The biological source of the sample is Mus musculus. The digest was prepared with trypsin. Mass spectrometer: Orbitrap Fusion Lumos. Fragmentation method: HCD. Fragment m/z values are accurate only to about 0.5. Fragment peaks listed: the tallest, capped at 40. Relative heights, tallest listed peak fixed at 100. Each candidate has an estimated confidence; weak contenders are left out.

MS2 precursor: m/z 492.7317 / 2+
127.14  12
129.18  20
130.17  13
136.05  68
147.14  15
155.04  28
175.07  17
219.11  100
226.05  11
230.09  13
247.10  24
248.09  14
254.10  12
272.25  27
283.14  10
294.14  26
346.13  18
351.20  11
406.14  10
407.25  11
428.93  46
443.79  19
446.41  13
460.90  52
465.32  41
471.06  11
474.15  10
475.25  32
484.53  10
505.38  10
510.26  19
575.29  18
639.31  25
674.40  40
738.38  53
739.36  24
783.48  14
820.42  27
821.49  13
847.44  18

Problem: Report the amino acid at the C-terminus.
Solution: Lysine (K)

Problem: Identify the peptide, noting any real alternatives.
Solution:
  M[Oxidation]VVECIM[Oxidation]K, probability 0.99

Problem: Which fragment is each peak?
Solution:
129.18: y(1)-H2O
147.14: y(1)
219.11: a(2)
247.10: b(2)
294.14: y(2)
346.13: b(3)
407.25: y(3)
475.25: b(4)
510.26: y(4)
639.31: y(5)
738.38: y(6)
739.36: y(6) 13C
820.42: y(7)-NH3 or b(7)-H2O

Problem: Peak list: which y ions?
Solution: y1, y2, y3, y4, y5 and y6.